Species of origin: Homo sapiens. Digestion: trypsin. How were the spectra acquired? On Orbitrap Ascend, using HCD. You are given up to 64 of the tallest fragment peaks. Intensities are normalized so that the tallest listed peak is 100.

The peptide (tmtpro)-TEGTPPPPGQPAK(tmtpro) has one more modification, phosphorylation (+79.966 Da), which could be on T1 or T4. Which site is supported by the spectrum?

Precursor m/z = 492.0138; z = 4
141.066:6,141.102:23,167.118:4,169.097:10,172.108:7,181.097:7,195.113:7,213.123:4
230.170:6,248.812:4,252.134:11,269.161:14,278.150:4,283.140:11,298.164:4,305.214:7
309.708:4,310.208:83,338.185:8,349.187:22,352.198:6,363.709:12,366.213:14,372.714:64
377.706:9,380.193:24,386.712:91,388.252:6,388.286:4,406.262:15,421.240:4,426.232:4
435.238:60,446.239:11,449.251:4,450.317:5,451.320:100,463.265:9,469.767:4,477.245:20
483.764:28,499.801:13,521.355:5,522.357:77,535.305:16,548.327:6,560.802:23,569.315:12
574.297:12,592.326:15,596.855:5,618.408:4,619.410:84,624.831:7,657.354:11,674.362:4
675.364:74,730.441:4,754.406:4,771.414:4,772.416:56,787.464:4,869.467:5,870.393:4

b1 at 406.262, b2 at 535.305 and b3 at 592.326: consistent with T4, not with T1. The location is T4: (tmtpro)-TEGT(ph)PPPPGQPAK(tmtpro).

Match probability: 0.99
Labelled peaks: 451.32 -> y1 +K(tmtpro); 522.36 -> y2 +A; 619.41 -> y3 +P; 310.21 -> y3^2; 499.80 -> y7^2; 548.33 -> y8^2 +P; 596.86 -> y9^2 +P; 406.26 -> b1 +(tmtpro)-T; 535.31 -> b2 +E; 592.33 -> b3 +G; 870.39 -> b5 +T(ph)P; 730.44 -> y4-17; 787.46 -> y5-17; 675.36 -> b4-98; 772.42 -> b5-98; 869.47 -> b6-98; 141.10 -> internal PA-28; 167.12 -> internal PP-28; 169.10 -> internal PA; 195.11 -> internal PP; 252.13 -> internal PPG; 283.14 -> internal PGQ; 349.19 -> internal PPPG; 380.19 -> internal PPGQ; 446.24 -> internal PPPPG; 477.25 -> internal PPPGQ; 574.30 -> internal PPPPGQ; 305.21 -> cleaved tag